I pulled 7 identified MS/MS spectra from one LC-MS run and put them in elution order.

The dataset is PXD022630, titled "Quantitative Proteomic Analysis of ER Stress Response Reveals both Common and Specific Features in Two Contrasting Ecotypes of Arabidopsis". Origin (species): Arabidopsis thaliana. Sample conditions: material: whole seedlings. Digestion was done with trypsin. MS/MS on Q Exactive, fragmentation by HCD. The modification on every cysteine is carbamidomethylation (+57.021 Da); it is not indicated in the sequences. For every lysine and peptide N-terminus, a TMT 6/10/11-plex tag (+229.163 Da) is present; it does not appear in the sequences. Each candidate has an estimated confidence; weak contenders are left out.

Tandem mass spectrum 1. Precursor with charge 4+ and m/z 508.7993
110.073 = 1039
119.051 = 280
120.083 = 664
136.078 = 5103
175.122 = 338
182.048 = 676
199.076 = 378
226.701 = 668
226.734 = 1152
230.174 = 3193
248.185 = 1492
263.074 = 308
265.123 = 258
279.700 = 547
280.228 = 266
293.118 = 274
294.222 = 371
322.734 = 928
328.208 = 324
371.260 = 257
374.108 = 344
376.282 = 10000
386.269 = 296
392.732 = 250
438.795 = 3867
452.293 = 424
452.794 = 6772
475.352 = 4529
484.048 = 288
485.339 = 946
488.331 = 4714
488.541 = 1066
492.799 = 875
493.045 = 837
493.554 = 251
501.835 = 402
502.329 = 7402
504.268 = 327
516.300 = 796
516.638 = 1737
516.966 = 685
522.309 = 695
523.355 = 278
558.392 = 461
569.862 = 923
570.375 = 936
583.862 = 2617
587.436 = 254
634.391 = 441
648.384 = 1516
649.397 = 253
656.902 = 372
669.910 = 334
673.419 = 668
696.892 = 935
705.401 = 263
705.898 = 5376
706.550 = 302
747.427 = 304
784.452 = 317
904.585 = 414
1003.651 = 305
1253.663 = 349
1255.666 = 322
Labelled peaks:
376.282  y1
475.352  y2
587.436  b1
294.222  b1++
322.734  b2++
371.260  b3++
904.585  b4
452.794  b4++
1003.651  b5
502.329  b5++
583.862  b6++
648.384  b7++
705.898  b8++
558.392  y3-CH4SO
673.419  y4-CH4SO
696.892  b8-H2O++
492.799  p-CH4SO++++
263.074  internal DM[Oxidation]
265.123  internal YE-CO
293.118  internal YE
136.078  immonium Y
230.174  cleaved tag
493.045  p-CH4SO++++ iso1
Putative peptide: KGPYVYEDM[Oxidation]VK - 99%

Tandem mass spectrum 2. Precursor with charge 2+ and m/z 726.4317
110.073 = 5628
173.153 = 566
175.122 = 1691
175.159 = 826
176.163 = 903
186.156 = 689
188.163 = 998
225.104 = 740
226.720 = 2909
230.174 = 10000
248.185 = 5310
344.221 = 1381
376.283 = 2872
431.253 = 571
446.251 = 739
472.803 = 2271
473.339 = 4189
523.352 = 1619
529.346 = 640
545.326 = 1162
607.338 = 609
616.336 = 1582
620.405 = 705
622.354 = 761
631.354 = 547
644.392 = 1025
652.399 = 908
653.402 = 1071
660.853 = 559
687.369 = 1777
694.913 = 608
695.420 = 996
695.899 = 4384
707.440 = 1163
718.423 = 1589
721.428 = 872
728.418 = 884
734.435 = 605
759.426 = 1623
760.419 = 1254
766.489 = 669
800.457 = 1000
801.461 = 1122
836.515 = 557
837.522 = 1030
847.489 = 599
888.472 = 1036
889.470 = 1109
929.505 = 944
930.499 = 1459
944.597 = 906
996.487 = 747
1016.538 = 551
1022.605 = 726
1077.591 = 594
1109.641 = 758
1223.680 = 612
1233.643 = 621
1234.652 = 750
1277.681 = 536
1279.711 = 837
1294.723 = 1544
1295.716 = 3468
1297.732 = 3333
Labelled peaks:
376.283  y1
523.352  y2
652.399  y3
836.515  y5
344.221  b1
431.253  b2
616.336  b4
687.369  b5
800.457  b6
929.505  b7
230.174  cleaved tag
Putative peptide: NSGQALEFK - 85%; or NSGQAIEFK - 5%
The I/L forms fit the peaks equally well.
Probably co-isolated: DTVVDEAGETSHSFPK [z=3] - b2 446.251, y2 473.339, b3 545.326, y3 620.405, b4 644.392, y4 707.440, b5 759.426, b6 888.472, b8 1016.538

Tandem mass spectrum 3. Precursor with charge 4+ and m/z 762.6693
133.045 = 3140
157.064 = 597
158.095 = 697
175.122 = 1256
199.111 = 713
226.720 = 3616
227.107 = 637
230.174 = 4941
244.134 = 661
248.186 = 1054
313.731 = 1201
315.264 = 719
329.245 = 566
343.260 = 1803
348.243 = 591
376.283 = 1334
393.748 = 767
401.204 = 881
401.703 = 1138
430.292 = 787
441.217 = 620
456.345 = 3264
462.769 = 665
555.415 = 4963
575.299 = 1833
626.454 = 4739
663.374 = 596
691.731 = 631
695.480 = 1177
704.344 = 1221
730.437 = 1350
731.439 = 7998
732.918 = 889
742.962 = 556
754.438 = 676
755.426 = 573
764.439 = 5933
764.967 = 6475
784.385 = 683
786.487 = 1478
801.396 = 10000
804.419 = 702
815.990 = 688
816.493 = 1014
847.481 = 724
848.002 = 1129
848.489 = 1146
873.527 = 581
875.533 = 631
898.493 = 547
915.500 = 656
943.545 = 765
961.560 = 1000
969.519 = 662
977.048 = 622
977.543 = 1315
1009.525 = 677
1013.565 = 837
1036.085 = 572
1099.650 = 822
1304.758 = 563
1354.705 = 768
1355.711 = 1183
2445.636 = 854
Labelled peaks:
175.122  y1
575.299  y5
704.344  y6
801.396  y7
401.204  y7++
1354.705  y12
343.260  b1
456.345  b2
555.415  b3
626.454  b4
786.487  b5
873.527  b6
847.481  b12++
158.095  y1-NH3
315.264  a1
441.217  internal PTQN
663.374  internal GTM[Oxidation]K
133.045  immonium C(cam)
230.174  cleaved tag
1355.711  y12 iso1
Putative peptide: IIVACSSAGTM[Oxidation]KPTQNLPEGQQSR - 90%

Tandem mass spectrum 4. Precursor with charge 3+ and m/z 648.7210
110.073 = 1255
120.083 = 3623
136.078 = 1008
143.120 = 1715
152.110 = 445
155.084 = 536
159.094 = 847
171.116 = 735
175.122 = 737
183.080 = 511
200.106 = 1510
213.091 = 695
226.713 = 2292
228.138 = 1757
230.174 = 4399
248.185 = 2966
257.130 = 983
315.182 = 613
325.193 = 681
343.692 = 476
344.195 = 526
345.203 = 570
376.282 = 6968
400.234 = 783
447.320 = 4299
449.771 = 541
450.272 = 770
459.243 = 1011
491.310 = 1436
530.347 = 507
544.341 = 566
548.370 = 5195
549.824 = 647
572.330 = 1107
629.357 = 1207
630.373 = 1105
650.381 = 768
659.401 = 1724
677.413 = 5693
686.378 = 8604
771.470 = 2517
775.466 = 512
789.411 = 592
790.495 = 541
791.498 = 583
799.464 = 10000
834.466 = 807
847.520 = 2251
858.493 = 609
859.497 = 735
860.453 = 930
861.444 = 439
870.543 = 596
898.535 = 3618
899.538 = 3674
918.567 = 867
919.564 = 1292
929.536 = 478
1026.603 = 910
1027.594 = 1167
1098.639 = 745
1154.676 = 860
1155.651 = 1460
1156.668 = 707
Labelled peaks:
376.282  y1
447.320  y2
548.370  y3
677.413  y4
790.495  y5
847.520  y6
918.567  y7
345.203  b1
459.243  b2
572.330  b3
629.357  b4
686.378  b5
799.464  b6
898.535  b7
1026.603  b8
659.401  y4-H2O
544.341  a3
771.470  a6
870.543  a7
143.120  internal LG-CO
171.116  internal LG
200.106  internal QA
228.138  internal NL
257.130  internal QAG
230.174  cleaved tag
899.538  b7 iso1
1027.594  b8 iso1
Putative peptide: DNLGGLVQAGIETAK - 99%

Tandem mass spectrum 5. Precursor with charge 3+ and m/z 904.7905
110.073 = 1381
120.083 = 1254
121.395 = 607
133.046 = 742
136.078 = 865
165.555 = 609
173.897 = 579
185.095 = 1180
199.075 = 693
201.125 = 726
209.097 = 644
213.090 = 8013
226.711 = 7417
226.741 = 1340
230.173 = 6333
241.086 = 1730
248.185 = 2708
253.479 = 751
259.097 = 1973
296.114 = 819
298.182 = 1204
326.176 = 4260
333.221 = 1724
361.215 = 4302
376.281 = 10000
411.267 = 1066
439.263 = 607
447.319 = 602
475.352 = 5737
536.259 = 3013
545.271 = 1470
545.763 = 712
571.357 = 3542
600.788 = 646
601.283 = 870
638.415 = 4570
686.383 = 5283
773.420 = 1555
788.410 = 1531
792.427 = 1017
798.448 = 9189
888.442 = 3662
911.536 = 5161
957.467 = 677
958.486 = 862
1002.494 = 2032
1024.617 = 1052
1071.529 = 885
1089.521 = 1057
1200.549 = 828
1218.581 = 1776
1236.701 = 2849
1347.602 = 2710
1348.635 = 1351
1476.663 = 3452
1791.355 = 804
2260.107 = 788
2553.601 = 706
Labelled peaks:
376.281  y1
475.352  y2
638.415  y3
798.448  y4
911.536  y5
1024.617  y6
1236.701  y8
361.215  b1
571.357  b3
686.383  b4
773.420  b5
888.442  b6
1002.494  b7
1089.521  b8
1218.581  b9
1347.602  b10
1476.663  b11
1200.549  b9-H2O
333.221  a1
185.095  internal PD-CO
213.090  internal PD
241.086  internal EE-H2O
259.097  internal EE
326.176  internal PID
439.263  internal PDII
536.259  internal ICYV
133.046  immonium C(cam)
136.078  immonium Y
230.173  cleaved tag
Putative peptide: MPIDSDNSEEEPDIICYVK - 99%

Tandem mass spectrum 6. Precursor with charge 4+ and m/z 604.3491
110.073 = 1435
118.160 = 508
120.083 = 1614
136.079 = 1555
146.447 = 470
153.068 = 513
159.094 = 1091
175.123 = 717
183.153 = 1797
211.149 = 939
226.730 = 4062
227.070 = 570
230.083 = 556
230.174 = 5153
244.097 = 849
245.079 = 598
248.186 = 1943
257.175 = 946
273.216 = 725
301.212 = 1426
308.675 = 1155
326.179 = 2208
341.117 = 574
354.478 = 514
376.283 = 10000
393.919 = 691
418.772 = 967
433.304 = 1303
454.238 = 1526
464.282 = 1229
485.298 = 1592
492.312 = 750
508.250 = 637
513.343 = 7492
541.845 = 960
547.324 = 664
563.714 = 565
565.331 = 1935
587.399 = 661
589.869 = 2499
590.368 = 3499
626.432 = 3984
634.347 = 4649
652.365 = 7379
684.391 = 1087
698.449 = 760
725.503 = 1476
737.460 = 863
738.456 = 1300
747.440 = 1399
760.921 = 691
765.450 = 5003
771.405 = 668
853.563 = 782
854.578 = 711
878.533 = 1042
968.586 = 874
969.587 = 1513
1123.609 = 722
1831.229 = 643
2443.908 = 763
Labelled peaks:
376.283  y1
513.343  y2
257.175  y2++
626.432  y3
725.503  y4
853.563  y5
968.586  y6
589.869  y8++
301.212  b1
464.282  b2
565.331  b3
652.365  b4
765.450  b5
878.533  b6
418.772  y5-NH3++
547.324  b3-H2O
634.347  b4-H2O
747.440  b5-H2O
273.216  a1
737.460  a5
183.153  internal PL-CO
211.149  internal PL
227.070  internal ED-H2O
230.083  internal DN
244.097  internal DQ
245.079  internal ED
326.179  internal PLD
454.238  internal PLDQ
110.073  immonium H
136.079  immonium Y
230.174  cleaved tag
590.368  y8++ iso1
854.578  y5 iso1
Putative peptide: AYTSLLEDNPLDQVIHK - 99%

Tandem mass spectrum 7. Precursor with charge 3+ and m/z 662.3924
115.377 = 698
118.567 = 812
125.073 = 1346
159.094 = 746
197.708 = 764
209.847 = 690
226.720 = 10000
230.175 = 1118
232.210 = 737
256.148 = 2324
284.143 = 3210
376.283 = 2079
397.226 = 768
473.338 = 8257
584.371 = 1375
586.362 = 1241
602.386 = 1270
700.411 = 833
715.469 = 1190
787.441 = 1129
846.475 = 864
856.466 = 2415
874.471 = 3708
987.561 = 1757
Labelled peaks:
376.283  y1
473.338  y2
602.386  y3
715.469  y4
586.362  b3
700.411  b4
787.441  b5
874.471  b6
987.561  b7
584.371  y3-H2O
856.466  b6-H2O
846.475  a6
256.148  internal PW-CO
284.143  internal PW
397.226  internal LPW
159.094  immonium W
230.175  cleaved tag
Putative peptide: GWLNSSLPWIEPK - 99%